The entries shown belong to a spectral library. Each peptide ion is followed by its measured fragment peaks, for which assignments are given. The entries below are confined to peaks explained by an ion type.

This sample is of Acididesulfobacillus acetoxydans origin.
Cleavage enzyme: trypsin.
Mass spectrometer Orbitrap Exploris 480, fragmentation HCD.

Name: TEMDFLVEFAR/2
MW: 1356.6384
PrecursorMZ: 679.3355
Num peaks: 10
104.054 262 imm(M)
120.082 414 imm(F)
175.120 469 y1
203.105 437 a2
231.099 546 b2
621.336 676 y5
734.424 479 y6
881.494 434 y7
996.517 529 y8
1127.560 999 y9
Posterior probability: 0.90

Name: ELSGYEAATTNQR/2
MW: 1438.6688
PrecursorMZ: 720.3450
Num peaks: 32
102.055 32 a1
136.076 323 imm(Y)
175.120 144 y1
193.098 64 internal GY-CO
215.140 529 a2
221.094 53 internal GY
225.125 104 b2-H2O
243.136 167 b2
293.115 45 internal YE
303.176 38 y2
308.125 88 internal SGY
312.157 59 b3-H2O
350.139 45 internal GYE
369.179 189 b4-H2O
417.222 88 y3
437.167 116 internal SGYE
518.269 222 y4
522.255 102 a5
532.242 81 b5-H2O
550.252 62 b5
602.290 45 y5-NH3
619.321 447 y5
661.280 61 b6-H2O
672.342 49 y6-H2O
690.357 650 y6
743.382 43 y7-H2O
761.396 999 y7
872.419 103 y8-H2O
890.438 814 y8
1053.511 225 y9
1110.521 351 y10
1197.554 584 y11
Posterior probability: 0.99